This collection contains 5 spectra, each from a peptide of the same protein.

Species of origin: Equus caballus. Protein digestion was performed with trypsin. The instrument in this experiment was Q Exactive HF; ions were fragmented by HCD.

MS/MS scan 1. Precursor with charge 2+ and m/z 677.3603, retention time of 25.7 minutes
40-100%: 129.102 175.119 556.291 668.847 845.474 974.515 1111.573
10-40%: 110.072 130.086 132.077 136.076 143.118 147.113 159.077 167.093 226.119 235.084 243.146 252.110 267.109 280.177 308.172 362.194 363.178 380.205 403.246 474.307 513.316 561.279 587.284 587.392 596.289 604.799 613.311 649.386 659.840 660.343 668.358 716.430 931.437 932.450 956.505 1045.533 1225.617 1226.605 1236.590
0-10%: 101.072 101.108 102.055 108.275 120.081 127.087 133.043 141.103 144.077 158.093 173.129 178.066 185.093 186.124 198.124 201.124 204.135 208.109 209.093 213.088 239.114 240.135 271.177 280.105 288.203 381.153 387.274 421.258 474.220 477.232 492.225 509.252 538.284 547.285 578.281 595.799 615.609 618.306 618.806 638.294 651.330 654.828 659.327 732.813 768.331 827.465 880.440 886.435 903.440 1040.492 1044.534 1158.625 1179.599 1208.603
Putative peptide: KNHEEEISVLR
Posterior probability: 0.99
Competing matches: none found
Fragment ions: 974.515 -> y8+; 668.847 -> p-NH3++; 556.291 -> y9++; 845.474 -> y7+; 1111.573 -> y9+; 175.119 -> y1+; 613.311 -> y10++; 110.072 -> imm H; 716.430 -> y6+; 252.110 -> int NH; 587.392 -> y5+; 1225.617 -> y10+; 668.358 -> p-H2O++; 604.799 -> y10-NH3++; 474.307 -> y4+; 243.146 -> b2+; 267.109 -> int HE; 226.119 -> b2-NH3+; 380.205 -> b3+; 362.194 -> b3-H2O+; 956.505 -> y8-H2O+; 363.178 -> b3-NH3+; 381.153 -> int NHE; 638.294 -> b5+; 173.129 -> int IS-CO; 1208.603 -> y10-NH3+; 509.252 -> b4+; 271.177 -> y2-NH3+; 158.093 -> y1-NH3+; 201.124 -> int IS; 547.285 -> y9-H2O++; 827.465 -> y7-H2O+; 288.203 -> y2+; 239.114 -> int HE-CO; 492.225 -> b4-NH3+; 1179.599 -> b10+; 102.055 -> imm E; 387.274 -> y3+; 101.108 -> a1+

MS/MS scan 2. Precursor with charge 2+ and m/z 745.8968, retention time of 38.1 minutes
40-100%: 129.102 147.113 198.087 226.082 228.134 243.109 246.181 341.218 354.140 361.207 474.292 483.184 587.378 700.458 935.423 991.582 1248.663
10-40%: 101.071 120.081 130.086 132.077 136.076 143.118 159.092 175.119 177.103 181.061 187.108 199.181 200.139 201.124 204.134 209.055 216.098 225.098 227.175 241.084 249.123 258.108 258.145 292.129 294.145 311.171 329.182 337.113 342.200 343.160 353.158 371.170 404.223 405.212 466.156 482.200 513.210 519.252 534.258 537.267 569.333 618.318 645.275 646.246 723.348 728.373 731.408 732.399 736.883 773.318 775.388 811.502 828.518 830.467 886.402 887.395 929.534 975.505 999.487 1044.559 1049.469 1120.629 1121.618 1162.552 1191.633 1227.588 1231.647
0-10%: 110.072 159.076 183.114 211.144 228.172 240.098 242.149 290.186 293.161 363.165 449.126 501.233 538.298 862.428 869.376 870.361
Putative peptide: QNQEYQLLLDVK
Posterior probability: 0.99
Competing matches: none found
Fragment ions: 246.181 -> y2+; 147.113 -> y1+; 226.082 -> b2-NH3+; 354.140 -> b3-NH3+; 243.109 -> b2+; 129.102 -> y1-H2O+; 474.292 -> y4+; 361.207 -> y3+; 991.582 -> y8+; 483.184 -> b4-NH3+; 587.378 -> y5+; 700.458 -> y6+; 736.883 -> p-H2O++; 101.071 -> a1+; 136.076 -> imm Y; 130.086 -> y1-NH3+; 227.175 -> int LL; 225.098 -> b2-H2O+; 199.181 -> int LL-CO; 1120.629 -> y9+; 828.518 -> y7+; 292.129 -> int YQ; 886.402 -> b7-H2O+; 999.487 -> b8-H2O+; 342.200 -> int LLD; 887.395 -> b7-NH3+; 773.318 -> b6-H2O+; 405.212 -> int YQL; 646.246 -> b5-NH3+; 258.108 -> int QE; 371.170 -> b3+; 482.200 -> b4-H2O+; 353.158 -> b3-H2O+; 534.258 -> int EYQL; 1231.647 -> y10-NH3+; 242.149 -> int QL; 228.172 -> y2-H2O+; 240.098 -> int QE-H2O

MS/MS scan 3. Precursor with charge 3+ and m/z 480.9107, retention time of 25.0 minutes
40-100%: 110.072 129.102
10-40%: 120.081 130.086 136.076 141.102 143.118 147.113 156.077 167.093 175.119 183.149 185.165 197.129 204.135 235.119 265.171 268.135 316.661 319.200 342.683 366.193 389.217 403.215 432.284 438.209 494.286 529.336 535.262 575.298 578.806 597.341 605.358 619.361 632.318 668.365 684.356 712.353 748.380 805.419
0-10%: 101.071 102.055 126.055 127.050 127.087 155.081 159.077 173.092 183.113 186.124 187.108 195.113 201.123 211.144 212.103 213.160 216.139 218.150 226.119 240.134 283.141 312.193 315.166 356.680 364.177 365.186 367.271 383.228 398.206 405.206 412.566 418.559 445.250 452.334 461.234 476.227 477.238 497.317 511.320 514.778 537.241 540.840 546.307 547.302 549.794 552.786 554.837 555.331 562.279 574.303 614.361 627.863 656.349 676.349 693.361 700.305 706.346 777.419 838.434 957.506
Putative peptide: DGRFVHPPPPNAH
Posterior probability: 0.99
Competing matches: none found
Fragment ions: 110.072 -> imm H; 712.353 -> b6+; 535.262 -> y5+; 156.077 -> y1+; 575.298 -> b5+; 120.081 -> imm F; 632.318 -> y6+; 684.356 -> a6+; 316.661 -> y6++; 438.209 -> y4+; 389.217 -> int PPPP; 268.135 -> y5++; 547.302 -> a5+; 356.680 -> b6++; 405.206 -> b7++; 365.186 -> y7++; 476.227 -> b4+; 283.141 -> int PNA

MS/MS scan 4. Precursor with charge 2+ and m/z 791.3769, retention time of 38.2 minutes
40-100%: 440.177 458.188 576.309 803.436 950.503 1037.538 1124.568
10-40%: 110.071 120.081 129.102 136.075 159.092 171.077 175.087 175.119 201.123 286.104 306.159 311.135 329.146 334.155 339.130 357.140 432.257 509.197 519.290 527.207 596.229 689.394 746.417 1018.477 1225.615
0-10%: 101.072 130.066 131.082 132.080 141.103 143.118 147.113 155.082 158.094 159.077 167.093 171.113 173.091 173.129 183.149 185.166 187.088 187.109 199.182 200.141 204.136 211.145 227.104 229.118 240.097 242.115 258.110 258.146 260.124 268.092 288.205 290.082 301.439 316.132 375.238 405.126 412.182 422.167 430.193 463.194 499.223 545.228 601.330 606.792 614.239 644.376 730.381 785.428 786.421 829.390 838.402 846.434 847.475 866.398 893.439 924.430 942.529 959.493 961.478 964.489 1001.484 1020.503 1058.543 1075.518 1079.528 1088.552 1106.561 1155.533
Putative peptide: [Gln->pyro-Glu]-QSSATSSFGGLGSGSLR
Posterior probability: 0.99
Competing matches: none found
Fragment ions: 803.436 -> y9+; 576.309 -> y6+; 458.188 -> b5+; 950.503 -> y10+; 1124.568 -> y12+; 1037.538 -> y11+; 440.177 -> b5-H2O+; 120.081 -> imm F; 175.119 -> y1+; 357.140 -> b4+; 746.417 -> y8+; 527.207 -> b6-H2O+; 339.130 -> b4-H2O+; 329.146 -> a4+; 432.257 -> y4+; 286.104 -> b3+; 519.290 -> y5+; 689.394 -> y7+; 1225.615 -> y13+; 171.077 -> a2+; 201.123 -> int SL; 242.115 -> int SAT-H2O; 143.118 -> int GL-CO; 159.077 -> int SA; 268.092 -> b3-H2O+; 430.193 -> a5+; 614.239 -> b7-H2O+; 1106.561 -> y12-H2O+; 375.238 -> y3+; 1020.503 -> y11-NH3+; 173.091 -> int AT; 260.124 -> int SAT; 173.129 -> int SL-CO; 288.205 -> y2+; 258.146 -> int LGS; 131.082 -> int SA-CO; 155.082 -> int AT-H2O; 171.113 -> int GL; 158.094 -> y1-NH3+; 101.072 -> imm Q; 785.428 -> y9-H2O+; 258.110 -> a3+

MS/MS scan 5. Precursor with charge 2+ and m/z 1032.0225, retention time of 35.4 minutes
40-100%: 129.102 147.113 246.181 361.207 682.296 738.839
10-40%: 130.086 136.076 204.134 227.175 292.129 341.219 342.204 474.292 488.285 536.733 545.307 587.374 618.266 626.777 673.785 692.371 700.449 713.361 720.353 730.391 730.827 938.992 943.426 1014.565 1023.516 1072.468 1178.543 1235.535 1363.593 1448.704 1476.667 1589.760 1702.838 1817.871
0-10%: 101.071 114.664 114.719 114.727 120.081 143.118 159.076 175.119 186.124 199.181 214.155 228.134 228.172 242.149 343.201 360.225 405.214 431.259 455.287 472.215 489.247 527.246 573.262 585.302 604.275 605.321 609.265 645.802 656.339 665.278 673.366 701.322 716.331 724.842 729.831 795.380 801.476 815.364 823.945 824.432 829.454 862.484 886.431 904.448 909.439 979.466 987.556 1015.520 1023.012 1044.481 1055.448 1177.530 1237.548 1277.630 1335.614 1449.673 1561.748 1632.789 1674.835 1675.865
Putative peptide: ADTERQNQEYQLLLDVK
Posterior probability: 0.99
Competing matches: none found
Fragment ions: 246.181 -> y2+; 682.296 -> b11++; 738.839 -> b12++; 147.113 -> y1+; 129.102 -> y1-H2O+; 361.207 -> y3+; 1072.468 -> b9+; 474.292 -> y4+; 1817.871 -> b15+; 1363.593 -> b11+; 1023.516 -> p-NH3++; 938.992 -> y15++; 1235.535 -> b10+; 587.374 -> y5+; 618.266 -> b10++; 1476.667 -> b12+; 1589.760 -> b13+; 943.426 -> b8+; 536.733 -> b9++; 673.785 -> b11-NH3++; 130.086 -> y1-NH3+; 292.129 -> int YQ; 136.076 -> imm Y; 342.204 -> int LLD; 227.175 -> int LL; 1702.838 -> b14+; 101.071 -> imm Q; 228.172 -> y2-H2O+; 573.262 -> b5+; 1023.012 -> p-H2O++; 455.287 -> int LLLD; 795.380 -> b13++; 823.945 -> y13++; 815.364 -> b7+; 701.322 -> b6+; 472.215 -> b8++; 159.076 -> a2+; 242.149 -> int QL; 909.439 -> b15++; 405.214 -> int YQL; 199.181 -> int LL-CO; 343.201 -> y3-H2O+; 609.265 -> b10-H2O++; 1674.835 -> a14+; 1055.448 -> b9-NH3+; 729.831 -> b12-H2O++; 214.155 -> int QL-CO

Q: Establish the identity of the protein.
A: Keratin, type I cytoskeletal 19 (A0A3Q2L5E0).

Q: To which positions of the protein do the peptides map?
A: QSSATSSFGGLGSGSLR (8-24), KNHEEEISVLR (216-226), ADTERQNQEYQLLLDVK (354-370), QNQEYQLLLDVK (359-370), DGRFVHPPPPNAH (388-400).

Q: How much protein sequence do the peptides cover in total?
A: The coverage comes to 58 of 400 residues, or 14%.